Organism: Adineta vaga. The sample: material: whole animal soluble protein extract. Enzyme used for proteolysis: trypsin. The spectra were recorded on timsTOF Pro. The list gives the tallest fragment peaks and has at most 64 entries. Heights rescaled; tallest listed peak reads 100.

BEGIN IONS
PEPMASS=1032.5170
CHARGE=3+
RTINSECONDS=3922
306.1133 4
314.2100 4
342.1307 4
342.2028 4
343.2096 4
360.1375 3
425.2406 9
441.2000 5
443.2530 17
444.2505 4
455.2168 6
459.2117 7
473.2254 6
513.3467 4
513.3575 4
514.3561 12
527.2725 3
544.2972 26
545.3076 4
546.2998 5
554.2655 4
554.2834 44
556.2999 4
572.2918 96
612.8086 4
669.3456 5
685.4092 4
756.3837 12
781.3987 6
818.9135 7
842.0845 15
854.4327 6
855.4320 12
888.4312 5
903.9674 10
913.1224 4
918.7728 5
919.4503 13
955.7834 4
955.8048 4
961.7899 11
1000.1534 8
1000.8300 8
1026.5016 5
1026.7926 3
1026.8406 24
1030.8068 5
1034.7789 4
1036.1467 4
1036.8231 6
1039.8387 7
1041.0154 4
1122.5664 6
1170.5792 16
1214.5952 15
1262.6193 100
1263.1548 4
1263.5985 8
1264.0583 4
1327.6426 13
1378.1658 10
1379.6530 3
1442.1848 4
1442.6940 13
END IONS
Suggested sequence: VIETEPSPYC(cam)IVAPDTVIHC(cam)EGDPIKR (strong)
PTMs: carbamidomethylation on C10 and carbamidomethylation on C20
Elemental formula: C135H215N35O44S2
Calculated mass: 3094.5104 Da
Intensity explained: 64%
Cleavages seen: 12 of 26
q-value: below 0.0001
Precursor neutral mass: 3094.529 Da
Ion assignments:
  314.2100 a3
  342.2028 b3
  343.2096 y6++
  425.2406 b4-H2O
  443.2530 b4
  473.2254 IETE internal
  513.3467 y4
  544.2972 a5
  554.2834 b5-H2O
  572.2918 b5
  612.8086 y10++
  669.3456 b6
  685.4092 y6
  756.3837 b7
  818.9135 y14++
  854.4327 y15++
  903.9674 y16++
  961.7899 y25+++
  1026.5016 precursor-H2O+++
  1026.8406 precursor-NH3+++
  1170.5792 y20++
  1262.6193 y22++
  1442.1848 y25++
  1442.6940 y25++ M+1